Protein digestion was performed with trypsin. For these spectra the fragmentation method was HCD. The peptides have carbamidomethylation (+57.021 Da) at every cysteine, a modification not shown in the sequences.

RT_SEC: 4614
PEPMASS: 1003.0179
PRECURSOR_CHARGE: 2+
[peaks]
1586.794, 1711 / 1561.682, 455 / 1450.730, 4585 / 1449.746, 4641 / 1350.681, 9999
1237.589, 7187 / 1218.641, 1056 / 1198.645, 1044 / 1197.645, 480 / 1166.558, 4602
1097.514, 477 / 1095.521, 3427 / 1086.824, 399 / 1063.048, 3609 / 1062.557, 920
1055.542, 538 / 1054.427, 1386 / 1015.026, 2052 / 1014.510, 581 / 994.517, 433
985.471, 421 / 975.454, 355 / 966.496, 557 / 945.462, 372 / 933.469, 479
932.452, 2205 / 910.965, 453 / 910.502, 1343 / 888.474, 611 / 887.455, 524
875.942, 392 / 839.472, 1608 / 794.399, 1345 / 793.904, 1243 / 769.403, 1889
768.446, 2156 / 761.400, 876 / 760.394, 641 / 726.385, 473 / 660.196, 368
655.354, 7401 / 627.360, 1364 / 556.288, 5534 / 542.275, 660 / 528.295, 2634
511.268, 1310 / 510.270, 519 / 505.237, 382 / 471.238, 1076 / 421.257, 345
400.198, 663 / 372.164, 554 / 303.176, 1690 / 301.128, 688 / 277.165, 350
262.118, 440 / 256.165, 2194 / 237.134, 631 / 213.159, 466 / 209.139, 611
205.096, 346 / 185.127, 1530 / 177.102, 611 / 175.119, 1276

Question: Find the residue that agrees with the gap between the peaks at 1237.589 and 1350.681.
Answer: The two peaks differ by 113.092; this matches leucine or isoleucine (L/I), residue mass 113.084.

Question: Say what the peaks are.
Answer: 175.119 (y1 +R), 303.176 (y3 +GA), 769.403 (y7), 932.452 (y8 +Y), 1095.521 (y9 +Y), 1166.558 (y10 +A), 1237.589 (y11 +A), 1350.681 (y12 +L), 1449.746 (y13 +V), 1586.794 (y14 +H), 793.904 (y14²⁺), 910.965 (y16²⁺ +AY), 185.127 (b2 +AI), 256.165 (b3 +A), 556.288 (b5 +YH), 655.354 (b6 +V), 768.446 (b7 +L), 839.472 (b8 +A), 910.502 (b9 +A), 528.295 (b10-H2O²⁺), 1218.641 (b11-H2O), 627.360 (a6), 994.517 (precursor-NH3²⁺), 209.139 (internal HV-CO), 213.159 (internal VL), 237.134 (internal HV), 301.128 (internal YH), 372.164 (internal AYH), 400.198 (internal YHV), 421.257 (internal HVLA), 471.238 (internal AYHV), 794.399 (y14²⁺ M+1)

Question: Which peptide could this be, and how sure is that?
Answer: AIAYHVLAAYYSHLEGAR [0.99]

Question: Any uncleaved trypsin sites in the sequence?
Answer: Missed cleavages: none.

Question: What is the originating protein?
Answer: Nucleolar pre-ribosomal-associated protein 1 (URB1, O60287), residues 1684 to 1701.

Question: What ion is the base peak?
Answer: m/z 1350.681 is labelled y12, which refers to the last 12 residues (LAAYYSHLEGAR), charge 1+.